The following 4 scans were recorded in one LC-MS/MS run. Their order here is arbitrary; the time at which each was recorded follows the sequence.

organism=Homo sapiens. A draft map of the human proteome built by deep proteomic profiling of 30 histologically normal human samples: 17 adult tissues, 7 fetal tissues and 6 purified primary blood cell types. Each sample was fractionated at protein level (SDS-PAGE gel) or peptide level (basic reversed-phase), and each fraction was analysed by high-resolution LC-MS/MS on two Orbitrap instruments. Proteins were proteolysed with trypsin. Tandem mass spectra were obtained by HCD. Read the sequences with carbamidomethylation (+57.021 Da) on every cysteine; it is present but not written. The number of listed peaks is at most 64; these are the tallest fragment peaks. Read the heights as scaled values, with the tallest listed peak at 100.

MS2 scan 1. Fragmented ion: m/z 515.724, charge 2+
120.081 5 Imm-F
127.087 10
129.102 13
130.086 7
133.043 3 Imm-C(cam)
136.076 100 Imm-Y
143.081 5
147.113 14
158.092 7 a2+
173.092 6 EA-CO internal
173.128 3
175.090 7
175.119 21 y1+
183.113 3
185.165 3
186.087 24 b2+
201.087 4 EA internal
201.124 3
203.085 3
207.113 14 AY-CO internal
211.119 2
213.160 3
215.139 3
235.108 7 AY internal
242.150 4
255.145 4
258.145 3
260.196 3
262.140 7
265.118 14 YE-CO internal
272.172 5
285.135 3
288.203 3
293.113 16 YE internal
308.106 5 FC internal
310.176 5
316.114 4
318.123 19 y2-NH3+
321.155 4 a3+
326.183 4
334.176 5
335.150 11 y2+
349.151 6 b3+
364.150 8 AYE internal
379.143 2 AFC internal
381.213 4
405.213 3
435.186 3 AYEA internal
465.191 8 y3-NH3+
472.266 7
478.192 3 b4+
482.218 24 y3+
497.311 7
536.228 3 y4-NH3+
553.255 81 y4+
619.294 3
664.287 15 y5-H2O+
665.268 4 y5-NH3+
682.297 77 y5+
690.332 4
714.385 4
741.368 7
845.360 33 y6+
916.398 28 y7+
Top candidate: (+43.01)-AAYEAFCR 99%
Recorded at 50.6 min

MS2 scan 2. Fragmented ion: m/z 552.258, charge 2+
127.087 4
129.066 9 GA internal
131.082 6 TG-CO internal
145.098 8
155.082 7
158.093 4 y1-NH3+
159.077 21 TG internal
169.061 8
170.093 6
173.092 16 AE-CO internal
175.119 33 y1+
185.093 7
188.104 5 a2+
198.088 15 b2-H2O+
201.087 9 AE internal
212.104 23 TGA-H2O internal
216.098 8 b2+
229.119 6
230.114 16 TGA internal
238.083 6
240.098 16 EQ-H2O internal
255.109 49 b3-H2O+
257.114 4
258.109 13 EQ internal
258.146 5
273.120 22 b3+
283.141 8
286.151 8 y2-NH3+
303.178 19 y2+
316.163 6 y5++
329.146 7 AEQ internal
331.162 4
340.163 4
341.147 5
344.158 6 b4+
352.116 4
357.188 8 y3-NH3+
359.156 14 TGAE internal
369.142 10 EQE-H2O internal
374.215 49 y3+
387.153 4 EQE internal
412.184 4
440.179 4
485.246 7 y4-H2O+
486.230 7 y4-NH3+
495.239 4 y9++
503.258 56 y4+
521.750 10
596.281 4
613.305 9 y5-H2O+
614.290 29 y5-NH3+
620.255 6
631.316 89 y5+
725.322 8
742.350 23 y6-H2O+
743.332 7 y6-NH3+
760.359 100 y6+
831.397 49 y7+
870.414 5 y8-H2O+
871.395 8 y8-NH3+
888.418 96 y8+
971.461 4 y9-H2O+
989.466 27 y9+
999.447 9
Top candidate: (+43.01)-ATGAEQEAQR 99%
Recorded at 16.5 min

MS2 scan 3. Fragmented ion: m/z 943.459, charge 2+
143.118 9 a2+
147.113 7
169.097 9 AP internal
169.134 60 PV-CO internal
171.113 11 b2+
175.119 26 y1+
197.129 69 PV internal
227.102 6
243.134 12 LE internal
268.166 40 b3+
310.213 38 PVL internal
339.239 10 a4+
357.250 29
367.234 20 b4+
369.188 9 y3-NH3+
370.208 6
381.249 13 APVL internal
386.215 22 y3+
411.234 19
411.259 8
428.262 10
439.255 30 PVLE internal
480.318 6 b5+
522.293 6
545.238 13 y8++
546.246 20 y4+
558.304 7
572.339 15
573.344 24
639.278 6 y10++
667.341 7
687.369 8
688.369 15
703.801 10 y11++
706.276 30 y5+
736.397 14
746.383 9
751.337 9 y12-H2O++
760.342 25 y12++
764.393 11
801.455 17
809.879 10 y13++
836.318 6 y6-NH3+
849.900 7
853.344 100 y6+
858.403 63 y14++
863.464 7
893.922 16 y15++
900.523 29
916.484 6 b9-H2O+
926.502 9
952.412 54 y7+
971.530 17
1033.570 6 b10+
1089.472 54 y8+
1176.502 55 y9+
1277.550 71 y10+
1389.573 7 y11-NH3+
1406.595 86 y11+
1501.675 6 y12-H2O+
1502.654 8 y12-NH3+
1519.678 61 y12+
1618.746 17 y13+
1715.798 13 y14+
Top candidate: VAPVLETSHVFCCPNR 99%
Recorded at 46.8 min

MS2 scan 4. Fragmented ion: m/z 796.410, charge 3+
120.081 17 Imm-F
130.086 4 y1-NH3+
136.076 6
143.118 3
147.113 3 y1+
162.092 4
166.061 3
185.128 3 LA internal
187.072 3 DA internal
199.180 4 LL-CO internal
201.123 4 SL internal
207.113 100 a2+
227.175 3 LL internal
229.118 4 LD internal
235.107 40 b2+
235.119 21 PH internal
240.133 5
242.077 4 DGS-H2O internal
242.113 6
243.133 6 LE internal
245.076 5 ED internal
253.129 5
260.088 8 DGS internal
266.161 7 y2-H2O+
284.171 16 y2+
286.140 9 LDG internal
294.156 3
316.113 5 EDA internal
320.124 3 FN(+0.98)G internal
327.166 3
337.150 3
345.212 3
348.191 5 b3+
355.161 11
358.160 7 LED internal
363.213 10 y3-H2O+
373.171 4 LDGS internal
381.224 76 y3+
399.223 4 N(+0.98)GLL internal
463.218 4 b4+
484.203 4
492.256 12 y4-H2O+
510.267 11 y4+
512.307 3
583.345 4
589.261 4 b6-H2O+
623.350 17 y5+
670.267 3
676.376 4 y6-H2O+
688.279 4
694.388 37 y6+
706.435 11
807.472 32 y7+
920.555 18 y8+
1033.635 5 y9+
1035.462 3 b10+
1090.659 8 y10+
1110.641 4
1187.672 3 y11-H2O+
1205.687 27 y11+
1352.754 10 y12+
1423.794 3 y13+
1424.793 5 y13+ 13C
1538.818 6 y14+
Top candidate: SFLDGSLEDAFN(+0.98)GLLLALEPHK 99%
Recorded at 78.9 min